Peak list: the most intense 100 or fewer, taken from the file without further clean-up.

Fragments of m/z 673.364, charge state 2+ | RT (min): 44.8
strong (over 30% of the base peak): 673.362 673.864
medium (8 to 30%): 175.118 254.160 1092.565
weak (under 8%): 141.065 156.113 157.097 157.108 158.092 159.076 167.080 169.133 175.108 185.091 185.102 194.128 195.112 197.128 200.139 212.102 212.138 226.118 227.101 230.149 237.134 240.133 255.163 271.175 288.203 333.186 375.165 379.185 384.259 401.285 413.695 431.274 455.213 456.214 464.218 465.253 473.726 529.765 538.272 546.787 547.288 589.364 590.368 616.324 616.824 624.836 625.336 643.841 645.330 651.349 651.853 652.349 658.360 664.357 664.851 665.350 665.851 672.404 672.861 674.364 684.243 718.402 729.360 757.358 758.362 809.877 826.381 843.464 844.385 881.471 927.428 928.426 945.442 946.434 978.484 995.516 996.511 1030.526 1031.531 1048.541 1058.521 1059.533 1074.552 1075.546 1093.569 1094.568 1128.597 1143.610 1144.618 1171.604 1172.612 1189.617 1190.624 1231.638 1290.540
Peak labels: 175.118 [y1] | 288.203 [y2] | 401.285 [y3] | 589.364 [y5] | 718.402 [y6] | 881.471 [y7] | 995.516 [y8] | 1092.565 [y9] | 546.787 [y9^2+] | 624.836 [y10^2+] | 254.160 [b2] | 465.253 [b4] | 757.358 [b6] | 379.185 [b6^2+] | 844.385 [b7] | 945.442 [b8] | 1058.521 [b9] | 529.765 [b9^2+] | 1171.604 [b10] | 157.108 [y1-H2O] | 158.092 [y1-NH3] | 271.175 [y2-NH3] | 384.259 [y3-NH3] | 978.484 [y8-NH3] | 1074.552 [y9-H2O] | 538.272 [y9-NH3^2+] | 1231.638 [y10-NH3] | 616.324 [y10-NH3^2+] | 237.134 [b2-NH3] | 826.381 [b7-H2O] | 413.695 [b7-H2O^2+] | 927.428 [b8-H2O] | 464.218 [b8-H2O^2+] | 729.360 [a6] | 1030.526 [a9] | 1143.610 [a10] | 664.357 [precursor-H2O^2+] | 664.851 [precursor-NH3^2+] | 673.362 [precursor^2+] | 212.102 [PN internal] | 375.165 [PNY internal] | 255.163 [b2 13C] | 547.288 [y9^2+ 13C] | 590.368 [y5 13C] | 616.824 [y10-NH3^2+ 13C] | 625.336 [y10^2+ 13C] | 665.350 [precursor-NH3^2+ 13C] | 665.851 [precursor-NH3^2+ 13C2] | 673.864 [precursor^2+ 13C] | 674.364 [precursor^2+ 13C2] | 758.362 [b6 13C] | 928.426 [b8-H2O 13C] | 996.511 [y8 13C] | 1031.531 [a9 13C] | 1059.533 [b9 13C] | 1093.569 [y9 13C] | 1094.568 [y9 13C2] | 1144.618 [a10 13C] | 1172.612 [b10 13C]
Sequences that fit:
* PRPNYESTLIR, 0.99
Modified residues: none
Elemental formula: C59H96N18O18
Intensity explained: 92%
Bond coverage: 10 of 10
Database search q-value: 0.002
Neutral mass: 1344.713 Da

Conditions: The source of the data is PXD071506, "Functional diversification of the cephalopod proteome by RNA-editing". The study covers Homo sapiens and Doryteuthis pealeii. Peptides were generated by digestion with trypsin. Which instrument and fragmentation? Orbitrap Exploris 480 and HCD.